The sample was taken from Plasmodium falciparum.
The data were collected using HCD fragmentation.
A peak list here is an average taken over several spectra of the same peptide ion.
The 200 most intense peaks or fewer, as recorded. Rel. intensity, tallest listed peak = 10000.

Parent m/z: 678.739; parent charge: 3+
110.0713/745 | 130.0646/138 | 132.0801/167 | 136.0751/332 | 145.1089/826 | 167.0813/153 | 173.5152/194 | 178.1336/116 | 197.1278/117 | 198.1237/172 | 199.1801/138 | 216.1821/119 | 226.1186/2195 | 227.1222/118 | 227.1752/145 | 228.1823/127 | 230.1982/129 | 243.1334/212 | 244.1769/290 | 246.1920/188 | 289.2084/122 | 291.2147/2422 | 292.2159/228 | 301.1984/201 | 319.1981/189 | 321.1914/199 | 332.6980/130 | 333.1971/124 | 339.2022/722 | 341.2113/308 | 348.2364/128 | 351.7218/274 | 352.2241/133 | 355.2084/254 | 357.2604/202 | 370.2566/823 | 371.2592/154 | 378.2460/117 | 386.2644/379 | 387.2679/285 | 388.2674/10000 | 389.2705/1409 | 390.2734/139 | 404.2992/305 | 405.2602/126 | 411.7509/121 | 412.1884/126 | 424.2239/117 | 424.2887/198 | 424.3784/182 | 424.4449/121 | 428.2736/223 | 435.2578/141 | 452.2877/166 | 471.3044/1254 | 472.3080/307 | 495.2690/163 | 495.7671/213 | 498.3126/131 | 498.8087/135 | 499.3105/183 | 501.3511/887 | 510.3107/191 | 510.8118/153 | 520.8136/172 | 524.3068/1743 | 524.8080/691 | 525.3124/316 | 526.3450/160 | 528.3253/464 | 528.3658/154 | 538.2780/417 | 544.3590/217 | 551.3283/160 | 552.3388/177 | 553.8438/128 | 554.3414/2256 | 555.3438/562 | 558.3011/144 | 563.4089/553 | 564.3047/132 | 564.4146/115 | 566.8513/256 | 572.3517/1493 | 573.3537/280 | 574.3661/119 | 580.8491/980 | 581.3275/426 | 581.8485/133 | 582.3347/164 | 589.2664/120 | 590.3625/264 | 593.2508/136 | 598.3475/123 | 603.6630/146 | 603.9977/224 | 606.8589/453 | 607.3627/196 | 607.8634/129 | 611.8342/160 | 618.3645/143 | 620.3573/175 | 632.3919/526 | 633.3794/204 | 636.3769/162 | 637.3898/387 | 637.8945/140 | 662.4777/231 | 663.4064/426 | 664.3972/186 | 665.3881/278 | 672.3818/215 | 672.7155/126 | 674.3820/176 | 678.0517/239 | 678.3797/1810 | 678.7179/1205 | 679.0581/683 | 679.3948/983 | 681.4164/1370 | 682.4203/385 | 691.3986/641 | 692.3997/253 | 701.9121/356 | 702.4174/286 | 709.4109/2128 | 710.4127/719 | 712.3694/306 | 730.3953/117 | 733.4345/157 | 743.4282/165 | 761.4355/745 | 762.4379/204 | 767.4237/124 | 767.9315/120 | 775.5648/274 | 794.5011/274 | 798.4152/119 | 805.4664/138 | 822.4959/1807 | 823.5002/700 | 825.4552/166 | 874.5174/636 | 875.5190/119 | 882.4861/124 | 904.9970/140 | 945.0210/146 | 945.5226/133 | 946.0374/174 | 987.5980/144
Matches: {"(itraq4)-VLNTHIPQLLEMIPK(itraq4)": "near certain, 99%"}
Modifications: an iTRAQ 4-plex tag on the N-terminus and an iTRAQ 4-plex tag on K15
Chemical formula: C88[13C]6H160N22[15N]2O23S
Calculated mass: 2033.1951 Da
Share of listed intensity explained: 70%
Backbone bonds with an ion: 13 of 14
Residues the ladder does not order: P7-Q8
Identified fragments:
388.2674,y2
291.2147,y1
554.3414,b4-H2O
226.1186,PQ internal
709.4109,b5
822.4959,b6
524.3068,b8++
572.3517,b4
389.2705,y2 M+1
681.4164,a5
471.3044,b3
580.8491,b9++
501.3511,y3
145.1089,tag ion
370.2566,y2-H2O
110.0713,immonium H
761.4355,y5
339.2022,IPQ internal
710.4127,b5 M+1
823.5002,b6 M+1
524.8080,b8++ M+1
691.3986,b5-H2O
874.5174,y6
555.3438,b4-H2O M+1
632.3919,y4
606.8589,y9++
581.3275,PQLLE internal
663.4064,y10++
637.3898,b10++
682.4203,a5 M+1
701.9121,b11++
525.3124,b8++ M+2
472.3080,b3 M+1
712.3694,PQLLEM internal
244.1769,b1
702.4174,b11++ M+1
573.3537,b4 M+1
794.5011,a6
355.2084,b5++
692.3997,b5-H2O M+1
292.2159,y1 M+1
544.3590,a4
243.1334,LE internal
762.4379,y5 M+1
357.2604,b2
607.3627,y9++ M+1
198.1237,PQ-CO internal
452.2877,IPQL internal
743.4282,y5-H2O
582.3347,PQLLE internal M+1
371.2592,y2-H2O M+1
227.1752,LL internal
987.5980,y7
637.8945,b10++ M+1
390.2734,y2 M+2
805.4664,b6-NH3
199.1801,LL-CO internal
607.8634,y9++ M+2
598.3475,y9-NH3++
411.7509,b6++
216.1821,a1
574.3661,b4 M+2
875.5190,y6 M+1
227.1222,PQ internal M+1